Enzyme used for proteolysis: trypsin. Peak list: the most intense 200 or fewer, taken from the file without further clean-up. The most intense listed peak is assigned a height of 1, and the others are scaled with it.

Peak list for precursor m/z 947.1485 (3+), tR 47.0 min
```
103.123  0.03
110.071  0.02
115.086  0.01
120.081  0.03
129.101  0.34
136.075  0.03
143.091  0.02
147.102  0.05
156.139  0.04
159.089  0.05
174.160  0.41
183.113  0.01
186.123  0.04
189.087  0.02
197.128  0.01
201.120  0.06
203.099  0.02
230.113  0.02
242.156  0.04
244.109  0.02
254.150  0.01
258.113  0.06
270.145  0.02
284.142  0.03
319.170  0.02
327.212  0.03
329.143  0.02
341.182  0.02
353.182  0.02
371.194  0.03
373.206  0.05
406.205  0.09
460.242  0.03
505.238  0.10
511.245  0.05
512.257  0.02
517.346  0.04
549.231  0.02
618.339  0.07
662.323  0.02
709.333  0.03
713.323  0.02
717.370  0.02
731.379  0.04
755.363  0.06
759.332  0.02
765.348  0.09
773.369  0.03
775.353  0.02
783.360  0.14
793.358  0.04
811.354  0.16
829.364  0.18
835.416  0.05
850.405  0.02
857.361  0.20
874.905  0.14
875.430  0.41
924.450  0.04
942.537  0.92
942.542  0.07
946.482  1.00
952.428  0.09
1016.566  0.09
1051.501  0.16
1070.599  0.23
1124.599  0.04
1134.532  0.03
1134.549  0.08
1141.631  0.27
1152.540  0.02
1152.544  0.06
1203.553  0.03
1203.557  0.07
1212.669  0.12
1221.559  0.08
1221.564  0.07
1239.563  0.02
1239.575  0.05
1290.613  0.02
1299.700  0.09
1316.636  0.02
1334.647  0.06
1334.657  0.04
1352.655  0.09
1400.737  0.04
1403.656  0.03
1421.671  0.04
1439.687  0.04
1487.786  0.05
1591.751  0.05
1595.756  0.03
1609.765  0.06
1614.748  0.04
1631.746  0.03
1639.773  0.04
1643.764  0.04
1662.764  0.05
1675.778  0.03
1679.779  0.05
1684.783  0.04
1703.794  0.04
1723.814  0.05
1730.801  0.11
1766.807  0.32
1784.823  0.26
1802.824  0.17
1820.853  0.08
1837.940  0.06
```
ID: GTLEGHNGWVTSLSTSAAQPNLLVSGSR (90%)
Modifications: none
Formula: C121H195N37O42
Precursor error: -0.8 ppm
Share of listed intensity explained: 29%
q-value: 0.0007
What each peak is: 942.54 y9; 1141.63 y11; 1070.60 y10; 1051.50 b10; 1212.67 y12; 1352.66 b13; 952.43 b9; 1299.70 y13; 406.21 y4; 1221.56 b12-H2O; 1152.54 b11; 1609.77 b16-H2O; 1334.65 b13-H2O; 1487.79 y15; 1239.58 b12; 1400.74 y14; 1421.67 b14-H2O; 1124.60 y11-NH3; 1439.69 b14; 709.33 b7; 1134.53 b11-H2O; 230.11 internal SAA; 110.07 Imm-H; 319.17 y3; 254.15 b3-H2O
Likely also present: EQLQDM[Oxidation]GLEDLFSPEK/2 at m/z 947.94, with 371.19 b3; 373.21 y3; 460.24 y4; 835.42 y7